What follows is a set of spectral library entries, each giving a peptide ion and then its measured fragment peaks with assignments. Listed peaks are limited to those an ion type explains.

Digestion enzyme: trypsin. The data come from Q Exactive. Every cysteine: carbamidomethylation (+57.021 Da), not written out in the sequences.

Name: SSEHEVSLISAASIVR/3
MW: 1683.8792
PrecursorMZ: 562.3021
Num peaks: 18
102.056 83 immonium E
110.072 260 immonium H
158.093 50 y1-NH3
175.119 413 y1
257.161 108 y2-NH3
272.161 122 internal ISA
441.173 103 b4
474.303 374 y4
545.344 495 y5
570.216 391 b5
616.378 312 y6
669.281 248 b6
685.398 81 y7-H2O
703.409 999 y7
738.305 406 b7-H2O
756.320 266 b7
816.491 54 y8
851.385 299 b8-H2O
Probability: 0.99